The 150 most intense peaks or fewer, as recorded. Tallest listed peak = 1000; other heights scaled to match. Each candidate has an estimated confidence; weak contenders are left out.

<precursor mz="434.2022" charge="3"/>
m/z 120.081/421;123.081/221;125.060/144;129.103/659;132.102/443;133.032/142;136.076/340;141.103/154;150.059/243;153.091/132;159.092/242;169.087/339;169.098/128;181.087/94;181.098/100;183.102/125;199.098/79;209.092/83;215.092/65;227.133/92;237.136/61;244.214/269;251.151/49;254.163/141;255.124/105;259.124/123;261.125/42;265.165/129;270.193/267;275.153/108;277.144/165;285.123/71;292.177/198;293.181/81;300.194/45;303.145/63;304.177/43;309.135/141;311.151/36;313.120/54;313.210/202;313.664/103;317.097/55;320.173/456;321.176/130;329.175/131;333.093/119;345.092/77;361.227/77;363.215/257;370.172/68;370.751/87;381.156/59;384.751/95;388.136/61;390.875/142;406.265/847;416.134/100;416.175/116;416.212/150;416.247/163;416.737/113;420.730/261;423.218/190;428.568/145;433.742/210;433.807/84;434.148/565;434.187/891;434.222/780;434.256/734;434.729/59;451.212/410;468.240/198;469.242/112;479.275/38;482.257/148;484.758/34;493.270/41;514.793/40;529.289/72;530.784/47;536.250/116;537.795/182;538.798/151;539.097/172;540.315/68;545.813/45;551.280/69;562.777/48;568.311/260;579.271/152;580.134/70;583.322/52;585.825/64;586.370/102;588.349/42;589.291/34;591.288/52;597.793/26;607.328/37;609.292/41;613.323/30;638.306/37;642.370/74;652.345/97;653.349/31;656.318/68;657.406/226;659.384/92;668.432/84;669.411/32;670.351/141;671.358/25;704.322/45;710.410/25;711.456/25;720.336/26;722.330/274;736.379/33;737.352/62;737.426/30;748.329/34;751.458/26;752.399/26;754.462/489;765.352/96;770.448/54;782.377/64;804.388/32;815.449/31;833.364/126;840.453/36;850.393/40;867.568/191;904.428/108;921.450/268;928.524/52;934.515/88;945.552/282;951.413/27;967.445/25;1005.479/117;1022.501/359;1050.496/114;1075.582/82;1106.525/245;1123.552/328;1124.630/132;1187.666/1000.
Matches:
- RYMQWRETM (0.99)
Precursor mass error: -0.4 ppm; Observed mass: 1299.585 Da; Order not fixed by the main ion series: R1-Y2
Peak assignments: imm Y (136.076) | y1 (150.059) | imm W (159.092) | a2 (292.177) | a2 iso1 (293.181) | b2-NH3 (303.145) | b2 (320.173) | b2 iso1 (321.176) | a3 (423.218) | b3 (451.212) | y4 (536.250) | a4 (551.280) | b4 (579.271) | y5-H2O (704.322) | y5 (722.330) | a5 (737.352) | b5-NH3 (748.329) | b5 (765.352) | y6-NH3 (833.364) | y6 (850.393) | b6-NH3 (904.428) | b6 (921.450) | a7 (1022.501) | b7 (1050.496)

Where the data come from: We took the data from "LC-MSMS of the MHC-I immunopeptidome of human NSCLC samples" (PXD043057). Material from Homo sapiens was analysed. Experimental condition: material: lung tumor tissue; clinical group: non-small cell lung carcinoma; extract: MHC class I immunoprecipitation (W6/32), eluted peptides. Data were acquired on peptides that had not been treated with a protease. Instrument used: orbitrap.